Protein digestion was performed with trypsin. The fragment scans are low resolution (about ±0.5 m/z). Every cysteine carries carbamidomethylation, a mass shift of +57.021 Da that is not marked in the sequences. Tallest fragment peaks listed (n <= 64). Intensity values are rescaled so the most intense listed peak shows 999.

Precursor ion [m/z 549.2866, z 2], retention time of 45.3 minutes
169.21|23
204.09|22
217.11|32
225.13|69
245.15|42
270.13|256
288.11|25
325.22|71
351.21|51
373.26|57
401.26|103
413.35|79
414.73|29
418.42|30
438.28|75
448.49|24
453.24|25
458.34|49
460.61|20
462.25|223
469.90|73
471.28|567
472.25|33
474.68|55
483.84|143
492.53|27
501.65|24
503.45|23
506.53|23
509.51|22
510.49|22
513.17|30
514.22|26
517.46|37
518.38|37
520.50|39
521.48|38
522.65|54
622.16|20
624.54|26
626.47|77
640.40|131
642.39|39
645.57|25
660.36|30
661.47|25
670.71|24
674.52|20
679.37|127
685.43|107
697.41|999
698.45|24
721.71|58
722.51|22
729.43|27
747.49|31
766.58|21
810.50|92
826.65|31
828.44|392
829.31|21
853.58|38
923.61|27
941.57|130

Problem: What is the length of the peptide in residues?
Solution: Its length is 11 residues.

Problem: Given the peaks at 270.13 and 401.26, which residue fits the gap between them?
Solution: Gap of 131.13 observed, consistent with residue mass 131.04 for methionine (M).

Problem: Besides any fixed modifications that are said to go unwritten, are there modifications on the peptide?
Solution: The answer is no.

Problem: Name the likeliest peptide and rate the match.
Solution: AVVMGTTSFGK
Match probability: 99%

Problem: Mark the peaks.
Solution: y7 = 697.41, y8 = 828.44, b3 = 270.13, y6 = 640.40, y7-18 = 679.37, b4 = 401.26, y8-18 = 810.50, y4 = 438.28, a4 = 373.26, y3 = 351.21, b5 = 458.34, b7-18 = 642.39, b8 = 747.49, b7 = 660.36, b8-18 = 729.43, y7 13C = 698.45, y2 = 204.09, y8 13C = 829.31

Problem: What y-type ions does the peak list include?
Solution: y2, y3, y4, y6, y7 and y8.

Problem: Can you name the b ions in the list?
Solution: b3, b4, b5, b7 and b8.

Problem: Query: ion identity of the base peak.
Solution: That's y7 at m/z 697.41, in other words the last 7 residues (GTTSFGK), charge 1+.

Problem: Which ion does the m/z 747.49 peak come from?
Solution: It is b8 at m/z 747.49: the first 8 residues (AVVMGTTS), charge 1+.